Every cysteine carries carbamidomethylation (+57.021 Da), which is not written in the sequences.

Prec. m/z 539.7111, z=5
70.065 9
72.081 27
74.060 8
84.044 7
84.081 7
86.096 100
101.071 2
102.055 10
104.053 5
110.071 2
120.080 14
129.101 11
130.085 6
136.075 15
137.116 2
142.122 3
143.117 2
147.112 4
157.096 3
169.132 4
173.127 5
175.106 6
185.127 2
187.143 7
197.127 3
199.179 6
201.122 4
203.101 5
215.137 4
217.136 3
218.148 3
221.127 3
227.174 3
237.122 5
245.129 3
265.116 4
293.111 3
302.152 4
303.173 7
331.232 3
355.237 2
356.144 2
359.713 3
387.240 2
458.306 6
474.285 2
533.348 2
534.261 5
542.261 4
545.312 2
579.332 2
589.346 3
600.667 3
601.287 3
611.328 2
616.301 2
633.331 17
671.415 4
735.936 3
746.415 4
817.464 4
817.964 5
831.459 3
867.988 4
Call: SGKFNVLLTTYEYIIKDKHILAK
Posterior probability: 0.99
Mods: none; Precursor mass error: +1.3 ppm; Matched intensity: 78%; Bonds covered: 11 of 22; Observed mass: 2693.519 Da
Peaks accounted for:
* 86.096 = L/I immonium
* 72.081 = V immonium
* 633.331 = b6+
* 136.075 = Y immonium
* 120.080 = F immonium
* 129.101 = y1-H2O+
* 102.055 = E immonium
* 74.060 = y1++
* 187.143 = int(LT-CO)
* 84.044 = E-H2O immonium
* 84.081 = K-NH3 immonium
* 199.179 = int(LL-CO)
* 130.085 = y1-NH3+
* 175.106 = int(TT-CO)
* 237.122 = int(TY-CO)
* 534.261 = b5+
* 817.964 = y13++ iso1
* 203.101 = int(TT)
* 817.464 = y13++
* 746.415 = b7+
* 201.122 = y2-NH3+
* 671.415 = y11++
* 215.137 = int(LT)
* 147.112 = y1+
* 265.116 = int(TY)
* 867.988 = y14++
* 293.111 = int(YE)
* 218.148 = y2+
* 735.936 = y12++
* 227.174 = int(LL)
* 331.232 = y3+
* 197.127 = int(LT-H2O)
* 545.312 = y13+++
* 110.071 = H immonium
* 185.127 = int(LA)
* 355.237 = y6++
* 616.301 = b6-NH3+

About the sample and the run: The sample was sourced from Homo sapiens. The protein sample was treated with trypsin for digestion. Ions fragmented via HCD.